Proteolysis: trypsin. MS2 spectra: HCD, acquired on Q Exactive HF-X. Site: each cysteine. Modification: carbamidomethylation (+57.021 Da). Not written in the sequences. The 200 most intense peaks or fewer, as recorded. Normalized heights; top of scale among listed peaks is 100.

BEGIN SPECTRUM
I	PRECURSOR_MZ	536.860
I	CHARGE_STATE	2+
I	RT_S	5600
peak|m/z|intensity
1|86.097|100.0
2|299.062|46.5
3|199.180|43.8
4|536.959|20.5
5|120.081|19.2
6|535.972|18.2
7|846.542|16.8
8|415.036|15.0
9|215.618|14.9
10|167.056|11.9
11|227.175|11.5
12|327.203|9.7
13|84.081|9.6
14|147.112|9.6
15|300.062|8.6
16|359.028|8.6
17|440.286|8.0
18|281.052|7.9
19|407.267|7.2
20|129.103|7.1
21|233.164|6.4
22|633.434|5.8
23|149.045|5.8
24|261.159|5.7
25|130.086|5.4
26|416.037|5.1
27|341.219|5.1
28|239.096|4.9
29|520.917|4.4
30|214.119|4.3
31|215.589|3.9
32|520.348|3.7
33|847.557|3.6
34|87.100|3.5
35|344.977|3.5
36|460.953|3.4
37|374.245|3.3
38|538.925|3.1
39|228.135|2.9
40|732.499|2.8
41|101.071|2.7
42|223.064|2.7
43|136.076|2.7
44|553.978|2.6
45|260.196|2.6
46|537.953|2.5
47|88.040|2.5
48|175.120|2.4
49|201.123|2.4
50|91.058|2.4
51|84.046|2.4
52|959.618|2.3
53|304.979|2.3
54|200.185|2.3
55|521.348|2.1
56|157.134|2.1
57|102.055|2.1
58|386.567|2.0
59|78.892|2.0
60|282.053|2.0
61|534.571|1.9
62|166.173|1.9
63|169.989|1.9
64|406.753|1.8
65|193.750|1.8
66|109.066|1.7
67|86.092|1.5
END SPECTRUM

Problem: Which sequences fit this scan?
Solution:
1. IINVLLFIK (prob. 99%)

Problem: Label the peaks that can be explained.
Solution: 147.11 (y(1)); 260.20 (y(2)); 407.27 (y(3)); 520.35 (y(4)); 633.43 (y(5)); 732.50 (y(6)); 846.54 (y(7)); 959.62 (y(8)); 227.18 (b(2)); 341.22 (b(3)); 440.29 (b(4)); 129.10 (y(1)-H2O); 130.09 (y(1)-NH3); 199.18 (a(2)); 214.12 (internal NV); 228.14 (internal IN); 233.16 (internal LF-CO); 261.16 (internal LF); 327.20 (internal INV); 374.25 (internal LLF); 84.08 (immonium K-NH3); 86.10 (immonium L/I); 120.08 (immonium F); 87.10 (immonium L/I isotope); 200.19 (a(2) isotope); 521.35 (y(4) isotope)